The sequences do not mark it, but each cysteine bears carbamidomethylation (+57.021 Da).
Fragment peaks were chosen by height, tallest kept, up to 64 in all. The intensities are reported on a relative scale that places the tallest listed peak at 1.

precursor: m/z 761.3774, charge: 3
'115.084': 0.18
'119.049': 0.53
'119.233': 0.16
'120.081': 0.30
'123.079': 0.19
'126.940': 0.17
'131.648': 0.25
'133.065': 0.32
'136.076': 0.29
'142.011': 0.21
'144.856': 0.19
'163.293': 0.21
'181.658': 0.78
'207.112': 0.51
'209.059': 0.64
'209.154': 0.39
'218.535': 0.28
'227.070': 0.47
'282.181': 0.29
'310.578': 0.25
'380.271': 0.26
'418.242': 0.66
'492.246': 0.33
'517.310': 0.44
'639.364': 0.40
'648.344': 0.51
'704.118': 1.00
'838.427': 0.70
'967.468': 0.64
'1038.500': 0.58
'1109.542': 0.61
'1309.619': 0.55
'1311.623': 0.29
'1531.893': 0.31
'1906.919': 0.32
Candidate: AYDGLPALTAAEAAEW(kyn)MVTAAR (confidence 40%); or none of these (confidence 60%)
Measured neutral mass: 2281.110 Da
Explained peaks:
838.427 y7
418.242 y4
967.468 y8
1109.542 y10
1038.500 y9
1309.619 y12
207.112 a2
648.344 y6
517.310 y5
282.181 internal LPA
136.076 immonium Y

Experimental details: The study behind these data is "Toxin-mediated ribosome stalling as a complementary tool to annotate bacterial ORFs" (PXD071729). In terms of species, the sample is from Mycobacterium tuberculosis H37Rv. The protein sample was treated with trypsin for digestion. Measured on Orbitrap Eclipse.